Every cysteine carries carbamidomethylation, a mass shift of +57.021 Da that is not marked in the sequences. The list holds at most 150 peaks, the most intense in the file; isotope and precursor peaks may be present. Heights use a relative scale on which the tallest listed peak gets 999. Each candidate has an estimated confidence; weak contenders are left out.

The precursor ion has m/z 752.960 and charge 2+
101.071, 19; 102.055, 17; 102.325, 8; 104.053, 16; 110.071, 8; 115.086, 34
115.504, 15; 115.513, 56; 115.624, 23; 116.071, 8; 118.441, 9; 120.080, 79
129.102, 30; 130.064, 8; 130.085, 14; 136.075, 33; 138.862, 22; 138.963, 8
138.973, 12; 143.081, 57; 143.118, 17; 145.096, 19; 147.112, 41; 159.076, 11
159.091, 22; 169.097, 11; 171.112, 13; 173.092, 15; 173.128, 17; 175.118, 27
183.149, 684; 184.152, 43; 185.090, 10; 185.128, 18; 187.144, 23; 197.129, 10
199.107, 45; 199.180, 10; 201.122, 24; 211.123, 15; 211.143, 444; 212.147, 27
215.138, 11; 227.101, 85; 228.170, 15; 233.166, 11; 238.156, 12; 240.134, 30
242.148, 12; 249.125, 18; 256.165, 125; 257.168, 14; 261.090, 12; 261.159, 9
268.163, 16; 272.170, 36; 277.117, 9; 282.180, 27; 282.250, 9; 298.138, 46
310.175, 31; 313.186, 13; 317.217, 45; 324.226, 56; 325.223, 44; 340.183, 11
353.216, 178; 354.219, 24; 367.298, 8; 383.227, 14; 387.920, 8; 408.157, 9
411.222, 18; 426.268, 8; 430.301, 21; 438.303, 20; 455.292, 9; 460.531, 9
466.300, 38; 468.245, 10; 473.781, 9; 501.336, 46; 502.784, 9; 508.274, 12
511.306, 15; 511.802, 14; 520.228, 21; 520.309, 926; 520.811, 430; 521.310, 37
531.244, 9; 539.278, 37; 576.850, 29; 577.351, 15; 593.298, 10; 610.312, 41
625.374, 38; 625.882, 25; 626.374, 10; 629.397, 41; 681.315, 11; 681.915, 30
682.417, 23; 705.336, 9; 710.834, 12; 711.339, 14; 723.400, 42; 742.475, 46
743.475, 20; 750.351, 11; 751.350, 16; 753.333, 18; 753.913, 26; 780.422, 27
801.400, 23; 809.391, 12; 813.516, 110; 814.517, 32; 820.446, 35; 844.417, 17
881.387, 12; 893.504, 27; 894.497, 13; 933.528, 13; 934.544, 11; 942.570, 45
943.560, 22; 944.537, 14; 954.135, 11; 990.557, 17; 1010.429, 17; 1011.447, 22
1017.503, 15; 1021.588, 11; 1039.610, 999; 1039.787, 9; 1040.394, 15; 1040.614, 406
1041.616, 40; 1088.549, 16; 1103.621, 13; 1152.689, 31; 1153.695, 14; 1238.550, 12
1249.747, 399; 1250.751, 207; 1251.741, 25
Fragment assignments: y1 +K = 147.112 | y3 +GL = 317.217 | y4 +L = 430.301 | y5 +A = 501.336 | y6 +Q = 629.397 | y7 +L = 742.475 | y8 +A = 813.516 | y10 +PE = 1039.610 | y10 2+ = 520.309 | y11 +I = 1152.689 | y11 2+ = 576.850 | y12 +P = 1249.747 | y12 2+ = 625.374 | y13 2+ +I = 681.915 | b2 +AA = 143.081 | b3 +I = 256.165 | b4 +P = 353.216 | b5 +I = 466.300 | y1-H2O = 129.102 | y1-NH3 = 130.085 | y10-H2O 2+ = 511.306 | b3-H2O = 238.156 | a2 = 115.086 | a3 = 228.170 | a4 = 325.223 | a5 = 438.303 | internal-LG-CO = 143.118 | internal-LG = 171.112 | internal-IP-CO = 183.149 | internal-AI = 185.128 | internal-PE-CO = 199.107 | internal-IP = 211.143 | internal-PE = 227.101 | internal-LQ = 242.148 | internal-AIP = 282.180 | internal-PEA = 298.138 | internal-ALQ = 313.186 | internal-IPI = 324.226 | internal-IPE = 340.183 | internal-IPEA = 411.222 | internal-LQAL = 426.268 | internal-PIPEA = 508.274 | internal-PEALQ = 539.278 | imm. Q = 101.071 | imm. E = 102.055 | internal-IP-CO isotope = 184.152 | internal-IP isotope = 212.147 | b3 isotope = 257.168 | b4 isotope = 354.219 | y10 2+ isotope = 520.811 | y10 2+ 2nd isotope = 521.310 | y11 2+ isotope = 577.351 | y13 2+ isotope = 682.417 | y7 isotope = 743.475 | y8 isotope = 814.517 | y10 isotope = 1040.614 | y10 2nd isotope = 1041.616 | y11 isotope = 1153.695 | y12 isotope = 1250.751
Candidates: {"AAIPIPEALQALGLK": "confident"}
Modifications: none; Chemical formula: C70H121N17O19; Share of listed intensity explained: 80%; Cleavages seen: 11 of 14; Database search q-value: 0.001; Neutral mass: 1503.905 Da; Stretches of unproven order: P6-E7, G13-L14

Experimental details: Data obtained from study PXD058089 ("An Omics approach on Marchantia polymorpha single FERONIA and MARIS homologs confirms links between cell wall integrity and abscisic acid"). Taxon: Marchantia polymorpha. Conditions of this sample: run type: fraction series; material: thallus with rhizoids; pooled conditions: Tak-1, Tak-2, Mpfer-1, Mpmri-1; extract: strong cation exchange fractionation; fraction: SCX fraction 8. The enzyme used for digestion was trypsin. Instrument used: Q Exactive Plus. Fragmentation used: HCD.